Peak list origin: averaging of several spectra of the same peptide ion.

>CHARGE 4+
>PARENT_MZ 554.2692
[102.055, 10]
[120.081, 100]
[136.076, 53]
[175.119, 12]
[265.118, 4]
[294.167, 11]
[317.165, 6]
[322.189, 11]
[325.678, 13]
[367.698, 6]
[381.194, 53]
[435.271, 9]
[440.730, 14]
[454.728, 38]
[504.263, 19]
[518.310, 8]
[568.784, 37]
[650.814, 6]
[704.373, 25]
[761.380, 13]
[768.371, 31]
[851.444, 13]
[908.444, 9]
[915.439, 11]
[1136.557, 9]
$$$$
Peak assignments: 175.12 y1 | 322.19 y2 | 435.27 y3 | 768.37 y6 | 915.44 y7 | 294.17 b2 | 317.17 b6²⁺ | 761.38 b7 | 381.19 b7²⁺ | 908.44 b8 | 454.73 b8²⁺ | 504.26 b9²⁺ | 1136.56 b10 | 568.78 b10²⁺ | 518.31 y4-CH4SO | 704.37 y6-CH4SO | 851.44 y7-CH4SO | 102.06 immonium E | 120.08 immonium F | 136.08 immonium Y
ID: RHPAGNQFVEYFGEM[Oxidation]LFR
Reliability: near certain
Molecular formula: C101H144N28O27S; Intensity explained: 92%; Bond coverage: 11 of 17

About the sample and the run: The sample was prepared from Escherichia coli. The fragments were produced by HCD.